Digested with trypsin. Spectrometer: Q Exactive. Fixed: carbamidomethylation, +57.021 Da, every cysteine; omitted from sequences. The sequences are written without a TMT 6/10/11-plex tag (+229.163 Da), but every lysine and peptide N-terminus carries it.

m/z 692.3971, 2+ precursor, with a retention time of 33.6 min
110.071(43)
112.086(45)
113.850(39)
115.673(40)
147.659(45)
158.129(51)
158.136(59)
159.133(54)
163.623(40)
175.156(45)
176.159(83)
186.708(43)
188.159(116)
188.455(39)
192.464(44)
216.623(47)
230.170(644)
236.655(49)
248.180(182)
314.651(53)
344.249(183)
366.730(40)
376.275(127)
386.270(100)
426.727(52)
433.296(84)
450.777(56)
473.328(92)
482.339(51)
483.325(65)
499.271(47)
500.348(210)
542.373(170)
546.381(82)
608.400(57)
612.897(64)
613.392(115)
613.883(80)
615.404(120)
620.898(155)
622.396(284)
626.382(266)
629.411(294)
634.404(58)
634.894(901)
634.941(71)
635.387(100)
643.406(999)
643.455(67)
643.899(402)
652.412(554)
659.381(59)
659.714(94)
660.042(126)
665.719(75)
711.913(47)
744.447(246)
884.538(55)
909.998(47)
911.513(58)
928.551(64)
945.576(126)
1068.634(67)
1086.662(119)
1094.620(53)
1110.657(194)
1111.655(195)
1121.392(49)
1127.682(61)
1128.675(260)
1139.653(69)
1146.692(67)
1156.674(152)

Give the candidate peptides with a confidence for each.
1. RRES[Phospho]LGK	0.99

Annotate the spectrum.
- 376.28: y1
- 433.30: y2
- 546.38: y3
- 386.27: b1
- 542.37: b2
- 615.40: y4-H3PO4
- 744.45: y5-H3PO4
- 450.78: y6-H3PO4(2+)
- 643.41: precursor-H3PO4(2+)
- 112.09: Imm-R-NH3
- 230.17: tag ion

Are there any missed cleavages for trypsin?
Yes; the enzyme missed 2, after R1 and R2.